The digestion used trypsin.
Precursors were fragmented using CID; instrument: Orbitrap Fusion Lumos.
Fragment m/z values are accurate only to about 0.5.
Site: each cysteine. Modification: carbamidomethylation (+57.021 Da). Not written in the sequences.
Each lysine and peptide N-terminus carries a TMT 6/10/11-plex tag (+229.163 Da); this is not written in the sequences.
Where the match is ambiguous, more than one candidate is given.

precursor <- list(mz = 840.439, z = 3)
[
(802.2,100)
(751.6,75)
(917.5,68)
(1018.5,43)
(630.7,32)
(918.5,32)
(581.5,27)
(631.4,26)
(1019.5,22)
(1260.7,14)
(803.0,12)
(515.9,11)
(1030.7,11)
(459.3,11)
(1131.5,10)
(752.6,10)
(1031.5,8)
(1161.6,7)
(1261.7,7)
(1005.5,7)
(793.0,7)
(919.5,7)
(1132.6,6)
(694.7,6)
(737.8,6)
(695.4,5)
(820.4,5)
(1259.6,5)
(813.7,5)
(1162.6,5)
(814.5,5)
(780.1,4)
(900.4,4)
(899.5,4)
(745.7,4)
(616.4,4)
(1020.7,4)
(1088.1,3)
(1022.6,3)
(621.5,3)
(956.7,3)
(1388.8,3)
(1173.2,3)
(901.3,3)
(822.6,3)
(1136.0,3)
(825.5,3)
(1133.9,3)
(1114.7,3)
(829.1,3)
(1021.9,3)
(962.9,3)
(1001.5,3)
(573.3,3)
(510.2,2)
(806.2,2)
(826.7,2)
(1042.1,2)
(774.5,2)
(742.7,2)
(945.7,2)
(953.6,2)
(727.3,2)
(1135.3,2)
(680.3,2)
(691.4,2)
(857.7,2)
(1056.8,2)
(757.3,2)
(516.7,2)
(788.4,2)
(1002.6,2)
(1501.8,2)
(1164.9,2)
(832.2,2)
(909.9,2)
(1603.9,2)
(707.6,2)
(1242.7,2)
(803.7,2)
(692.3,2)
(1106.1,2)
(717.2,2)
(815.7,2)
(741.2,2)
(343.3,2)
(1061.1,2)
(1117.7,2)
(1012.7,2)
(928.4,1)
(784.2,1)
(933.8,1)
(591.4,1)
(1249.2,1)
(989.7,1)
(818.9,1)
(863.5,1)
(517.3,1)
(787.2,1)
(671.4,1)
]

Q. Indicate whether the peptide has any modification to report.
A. None to report.

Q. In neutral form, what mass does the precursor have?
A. Mass (neutral) 2518.295 Da, computed as (m/z − 1.00728) × 3.

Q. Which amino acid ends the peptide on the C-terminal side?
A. Residue: arginine (R).

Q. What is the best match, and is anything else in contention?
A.
1) SSIVEDGLMVQITPETMNGLR - high, 99%

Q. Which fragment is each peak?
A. y4 = 459.3, b8²⁺ = 515.9, y5-NH3 = 573.3, b9²⁺ = 581.5, b4 = 616.4, b10²⁺ or y11²⁺ = 630.7, y6 = 691.4, b12²⁺ = 751.6, y14²⁺ or b13²⁺ = 802.2, y7 = 820.4, y8 or b7 = 917.5, y9-NH3 = 1001.5, y9-NH3 13C = 1002.6, y9 = 1018.5, y9 13C = 1019.5, b8 = 1030.7, b8 13C = 1031.5, b18²⁺ = 1088.1, y10 = 1131.5, y10 13C = 1132.6, b9 = 1161.6, b9 13C = 1162.6, b20²⁺ = 1173.2, y11 = 1259.6, b10 = 1260.7, b10 13C = 1261.7, b11 = 1388.8, b12 = 1501.8

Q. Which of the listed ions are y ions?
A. y4, y6, y7, y9, y10 and y11.

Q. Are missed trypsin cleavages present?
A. Missed cleavages: none.

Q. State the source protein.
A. Zinc finger FYVE domain-containing protein 16 (ZFYVE16, Q7Z3T8), residues 1337 to 1357.